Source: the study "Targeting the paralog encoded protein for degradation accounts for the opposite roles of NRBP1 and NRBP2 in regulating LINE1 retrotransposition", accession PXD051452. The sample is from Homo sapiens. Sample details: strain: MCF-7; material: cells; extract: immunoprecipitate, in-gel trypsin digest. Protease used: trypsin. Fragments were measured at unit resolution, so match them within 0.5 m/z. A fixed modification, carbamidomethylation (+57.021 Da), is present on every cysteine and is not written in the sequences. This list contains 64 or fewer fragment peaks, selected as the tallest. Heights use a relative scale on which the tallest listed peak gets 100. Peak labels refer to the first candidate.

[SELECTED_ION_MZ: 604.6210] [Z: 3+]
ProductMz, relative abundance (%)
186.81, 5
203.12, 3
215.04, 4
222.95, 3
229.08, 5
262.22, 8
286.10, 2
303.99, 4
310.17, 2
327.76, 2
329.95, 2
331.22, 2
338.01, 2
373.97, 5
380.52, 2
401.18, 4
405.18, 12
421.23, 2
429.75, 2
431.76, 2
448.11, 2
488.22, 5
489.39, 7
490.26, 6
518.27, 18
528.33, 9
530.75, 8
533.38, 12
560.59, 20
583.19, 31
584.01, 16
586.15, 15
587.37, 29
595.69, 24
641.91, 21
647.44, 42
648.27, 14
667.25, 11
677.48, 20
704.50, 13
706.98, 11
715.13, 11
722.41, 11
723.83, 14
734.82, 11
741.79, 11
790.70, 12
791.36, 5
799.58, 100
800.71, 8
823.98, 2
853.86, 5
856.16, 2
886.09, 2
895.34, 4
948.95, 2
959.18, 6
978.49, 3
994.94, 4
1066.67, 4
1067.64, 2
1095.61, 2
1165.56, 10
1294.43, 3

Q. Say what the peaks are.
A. 799.58 [y13^2+] | 647.44 [y5] | 583.19 [b10^2+] | 641.91 [y10^2+] | 677.48 [y11^2+] | 560.59 [y9^2+] | 518.27 [y4] | 648.27 [y5 13C] | 704.50 [b12^2+] | 533.38 [y13^3+] | 405.18 [y3] | 741.79 [y12^2+] | 1165.56 [b10] | 262.22 [y2] | 215.04 [b2] | 1294.43 [b11] | 203.12 [y3^2+] | 329.95 [b3]

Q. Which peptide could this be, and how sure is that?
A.
1) DVDEAYMNKVELE(+14.02)SR, probable

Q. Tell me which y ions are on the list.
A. y2, y3, y4, y5, y9, y10, y11, y12 and y13.